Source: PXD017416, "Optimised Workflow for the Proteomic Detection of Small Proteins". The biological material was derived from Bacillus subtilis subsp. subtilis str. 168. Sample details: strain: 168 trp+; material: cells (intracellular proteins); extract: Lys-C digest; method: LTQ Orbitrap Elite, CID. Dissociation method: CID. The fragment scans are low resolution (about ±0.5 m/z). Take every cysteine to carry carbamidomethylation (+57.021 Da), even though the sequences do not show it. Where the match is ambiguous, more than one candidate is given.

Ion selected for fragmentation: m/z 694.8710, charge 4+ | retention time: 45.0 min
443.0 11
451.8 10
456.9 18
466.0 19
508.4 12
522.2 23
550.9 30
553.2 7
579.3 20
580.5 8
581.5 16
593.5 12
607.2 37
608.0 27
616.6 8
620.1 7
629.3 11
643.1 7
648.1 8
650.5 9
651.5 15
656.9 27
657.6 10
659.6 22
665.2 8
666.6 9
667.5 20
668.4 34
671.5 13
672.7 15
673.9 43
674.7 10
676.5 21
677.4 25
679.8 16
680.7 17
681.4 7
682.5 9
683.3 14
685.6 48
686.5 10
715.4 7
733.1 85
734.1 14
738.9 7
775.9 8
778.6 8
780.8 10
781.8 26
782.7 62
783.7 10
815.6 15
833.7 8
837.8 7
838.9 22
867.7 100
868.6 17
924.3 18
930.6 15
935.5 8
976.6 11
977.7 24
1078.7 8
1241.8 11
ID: RLGHESSYIGIVGNDEAAAHLLNVLK (prob. 90%)
Theoretical neutral mass: 2775.4668 Da
Mass error: -4.3 ppm
Share of listed intensity explained: 45%
Bond coverage: 7 of 25
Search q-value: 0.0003
Protein match: Fructosamine kinase FrlD (frlD, O32153)
Order taken from the database: R1-Y8, N14-A18, A19-K26
Interpreted peaks:
867.7 → y17++
733.1 → y14++
782.7 → y15++
685.6 → b13++
607.2 → b11++
550.9 → b10++
656.9 → b12++
522.2 → b9++ or y15+++
838.9 → y16++
676.5 → b13-H2O++
466.0 → b8++
924.3 → y18++
930.6 → b8
682.5 → y6-NH3
616.6 → y18+++
935.5 → b18++
681.4 → y6-H2O